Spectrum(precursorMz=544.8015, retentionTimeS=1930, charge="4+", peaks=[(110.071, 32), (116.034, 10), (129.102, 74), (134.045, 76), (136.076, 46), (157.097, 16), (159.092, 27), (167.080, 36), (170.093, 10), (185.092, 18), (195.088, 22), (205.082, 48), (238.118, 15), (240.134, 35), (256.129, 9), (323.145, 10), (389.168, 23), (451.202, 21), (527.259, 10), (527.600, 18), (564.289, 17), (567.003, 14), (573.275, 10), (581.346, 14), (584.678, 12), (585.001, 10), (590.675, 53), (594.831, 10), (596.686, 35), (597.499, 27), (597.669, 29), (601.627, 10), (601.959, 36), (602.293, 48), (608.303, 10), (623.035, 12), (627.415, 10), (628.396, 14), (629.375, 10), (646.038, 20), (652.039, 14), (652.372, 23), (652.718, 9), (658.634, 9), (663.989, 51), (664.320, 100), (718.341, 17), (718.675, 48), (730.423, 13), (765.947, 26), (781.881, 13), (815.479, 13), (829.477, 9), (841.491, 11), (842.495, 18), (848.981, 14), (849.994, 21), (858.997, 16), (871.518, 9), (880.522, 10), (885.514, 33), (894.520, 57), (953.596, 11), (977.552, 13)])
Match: EKAGAHLQGGAKRVIISAPSAD (0.90)
Calculated mass: 2175.1760 Da
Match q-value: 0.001
Source protein: Glyceraldehyde-3-phosphate dehydrogenase (GAPDH, P04406)
Measured neutral mass: 2175.177 Da
Order not shown by the fragments: E1-G4, A5-I16, P19-S20
Identified fragments: y1 at 134.045, y2 at 205.082, y4 at 389.168, y18^3 at 597.669, b16^2 at 815.479, b17^2 at 858.997, b18^2 at 894.520, b18^3 at 596.686, y1-H2O at 116.034, b2-H2O at 240.134, b4-NH3^2 at 185.092, b17-H2O^2 at 849.994, b18-H2O^2 at 885.514, b20-H2O^2 at 977.552, int(SAP-H2O) at 238.118, int(SAP) at 256.129, imm H at 110.071

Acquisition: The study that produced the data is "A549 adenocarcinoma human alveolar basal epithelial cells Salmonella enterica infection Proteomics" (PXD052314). Species listed for the study: Escherichia coli and Homo sapiens. Sample details: strain: A549; material: cells. No digest: the peptides were measured without adding a protease. Precursors were fragmented using HCD; instrument: Orbitrap Exploris 480.